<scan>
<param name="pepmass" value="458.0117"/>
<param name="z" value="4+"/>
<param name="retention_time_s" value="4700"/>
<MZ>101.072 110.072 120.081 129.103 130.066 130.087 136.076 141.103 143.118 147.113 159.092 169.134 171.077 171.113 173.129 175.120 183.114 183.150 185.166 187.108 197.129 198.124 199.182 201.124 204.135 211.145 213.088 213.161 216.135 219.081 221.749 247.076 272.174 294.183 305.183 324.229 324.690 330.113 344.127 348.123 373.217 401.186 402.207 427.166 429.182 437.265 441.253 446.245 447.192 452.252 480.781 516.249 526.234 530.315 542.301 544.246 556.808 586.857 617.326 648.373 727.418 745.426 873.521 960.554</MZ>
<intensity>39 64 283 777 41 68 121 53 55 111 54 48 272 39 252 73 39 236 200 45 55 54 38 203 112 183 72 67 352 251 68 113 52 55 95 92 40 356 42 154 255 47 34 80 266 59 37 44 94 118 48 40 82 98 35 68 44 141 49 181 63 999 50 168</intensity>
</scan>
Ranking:
- DMTVPILVSKPPVFTGK | confident
Mods: none; Chemical formula: C85H141N19O23S; Precursor mass error: +0.5 ppm; Taxon: Homo sapiens; Order not shown by the fragments: D1-M2, P12-V13
Ion assignments:
- y1, 147.113
- y2, 204.135
- y3, 305.183
- y4, 452.252
- y6, 648.373
- y6++, 324.690
- y7, 745.426
- y7++, 373.217
- y8, 873.521
- y8++, 437.265
- y9, 960.554
- y9++, 480.781
- y10++, 530.315
- y11++, 586.857
- b2, 247.076
- b3, 348.123
- b4, 447.192
- b5, 544.246
- y1-H2O, 129.103
- y1-NH3, 130.087
- y2-NH3, 187.108
- y7-H2O, 727.418
- b3-H2O, 330.113
- b4-H2O, 429.182
- b5-H2O, 526.234
- a2, 219.081
- a5, 516.249
- int VP-CO, 169.134
- int TV-CO, 173.129
- int TV-H2O, 183.114
- int PI-CO, 183.150
- int LV-CO, 185.166
- int VP, 197.129
- int SK-H2O, 198.124
- int TV, 201.124
- int PI, 211.145
- int LV, 213.161
- int SK, 216.135
- int PPV, 294.183
- int PIL, 324.229
- int PPVF, 441.253
- int PPVFT, 542.301
- Imm-F, 120.081

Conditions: Origin (species): Homo sapiens. Sample details: material: bladder tissue; method: LC-MS/MS, Q Exactive HF. For digestion, trypsin was used. Fragmentation was done with HCD.